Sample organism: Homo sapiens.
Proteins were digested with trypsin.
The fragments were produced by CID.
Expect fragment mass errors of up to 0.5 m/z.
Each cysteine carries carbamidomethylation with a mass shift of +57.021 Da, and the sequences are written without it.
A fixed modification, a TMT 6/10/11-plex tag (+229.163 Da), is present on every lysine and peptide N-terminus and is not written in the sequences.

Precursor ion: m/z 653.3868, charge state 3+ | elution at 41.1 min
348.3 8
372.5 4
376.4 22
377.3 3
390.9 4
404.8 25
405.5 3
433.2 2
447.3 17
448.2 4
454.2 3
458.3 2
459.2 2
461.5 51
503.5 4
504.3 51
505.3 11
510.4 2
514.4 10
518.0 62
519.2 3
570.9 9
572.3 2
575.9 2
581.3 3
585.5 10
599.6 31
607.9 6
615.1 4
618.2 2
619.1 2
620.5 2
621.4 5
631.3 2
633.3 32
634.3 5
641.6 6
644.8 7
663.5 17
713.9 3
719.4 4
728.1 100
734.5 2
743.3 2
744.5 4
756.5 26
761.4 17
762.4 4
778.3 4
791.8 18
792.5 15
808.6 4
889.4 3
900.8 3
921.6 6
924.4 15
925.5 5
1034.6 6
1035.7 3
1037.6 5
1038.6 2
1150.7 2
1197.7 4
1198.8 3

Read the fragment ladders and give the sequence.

The precursor appears at m/z 653.3868 with charge 3+; its neutral mass is 1957.139 Da.

The y series goes from the C-terminus, and its starting value is water plus a proton (19.018):
y1 376.4: +357.4 = K(+229.16)
y2 447.3: +70.9 = A
y3 504.3: +57.0 = G
y4 633.3: +129.0 = E
y5 761.4: +128.1 = Q
y6 924.4: +163.0 = Y
y7 1037.6: +113.2 = L/I
y8 1150.7: +113.1 = L/I
Gap from the last y ion to MH+: 807.4 = a stretch that the mass alone does not identify

b ladder as read from the N-terminus, with a proton (1.007) as the base:
b ion 581.3: +580.3 = a stretch that the mass alone does not identify
b ion 808.6: +227.3 = a gap that could be A + R, or L/I + N, or Q + V
b ion 921.6: +113.0 = L/I
b ion 1034.6: +113.0 = L/I
b ion 1197.7: +163.1 = Y

Sequence with mass gaps: <580.3><227.3>LLYQEGAK. Each L may be isoleucine.

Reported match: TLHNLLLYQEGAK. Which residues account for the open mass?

580.3 Da is [TMT6plex]-TLH, whose residues add up to 580.354.
227.3 Da is NL, whose residues add up to 227.127.
Its calculated mass is 1957.140 Da, and the precursor gives 1957.139.

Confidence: confident
Peaks accounted for: 376.4 -> y1, 447.3 -> y2, 504.3 -> y3, 633.3 -> y4, 761.4 -> y5, 924.4 -> y6, 1037.6 -> y7, 519.2 -> y7^2, 1150.7 -> y8, 581.3 -> b3, 348.3 -> b4^2, 808.6 -> b5, 404.8 -> b5^2, 921.6 -> b6, 461.5 -> b6^2, 1034.6 -> b7, 518.0 -> b7^2, 1197.7 -> b8, 599.6 -> b8^2, 663.5 -> b9^2, 728.1 -> b10^2, 756.5 -> b11^2, 791.8 -> b12^2, 377.3 -> y1 M+1, 448.2 -> y2 M+1, 505.3 -> y3 M+1, 634.3 -> y4 M+1, 762.4 -> y5 M+1, 925.5 -> y6 M+1, 1035.7 -> b7 M+1, 1038.6 -> y7 M+1, 1198.8 -> b8 M+1